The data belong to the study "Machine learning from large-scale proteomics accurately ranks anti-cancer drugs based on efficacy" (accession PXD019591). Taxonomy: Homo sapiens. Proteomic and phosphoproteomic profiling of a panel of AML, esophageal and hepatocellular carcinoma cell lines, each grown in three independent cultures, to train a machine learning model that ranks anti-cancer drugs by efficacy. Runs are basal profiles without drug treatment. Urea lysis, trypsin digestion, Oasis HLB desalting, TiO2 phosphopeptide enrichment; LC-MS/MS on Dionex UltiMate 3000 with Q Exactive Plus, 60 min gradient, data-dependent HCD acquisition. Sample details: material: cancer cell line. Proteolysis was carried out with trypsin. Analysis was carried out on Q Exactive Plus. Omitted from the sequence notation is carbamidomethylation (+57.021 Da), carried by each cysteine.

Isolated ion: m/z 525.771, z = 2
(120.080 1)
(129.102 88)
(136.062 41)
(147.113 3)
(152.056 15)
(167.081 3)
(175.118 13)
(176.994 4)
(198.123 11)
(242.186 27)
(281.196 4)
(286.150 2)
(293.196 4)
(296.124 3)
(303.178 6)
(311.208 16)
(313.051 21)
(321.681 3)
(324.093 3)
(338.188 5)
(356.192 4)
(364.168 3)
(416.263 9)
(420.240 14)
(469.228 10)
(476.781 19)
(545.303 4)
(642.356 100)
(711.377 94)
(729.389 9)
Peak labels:
175.118: y1
242.186: b2
286.150: y2-17
303.178: y2
311.208: b3-98
321.681: y5(2+)
356.192: y6-98(2+)
416.263: y3
420.240: y7-98(2+)
469.228: y7(2+)
476.781: precursor-98(2+)
545.303: y4
642.356: y5
711.377: y6-98
Proposed sequence: LKS[+79.9663]PEIQR (near certain)
Chemical formula: C42H76N13O16P
Calculated mass: 1049.5271 Da
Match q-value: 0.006
Source protein: Large ribosomal subunit protein uL4 (RPL4, P36578)
Taxon: Homo sapiens
Specificity: one end was not made by the enzyme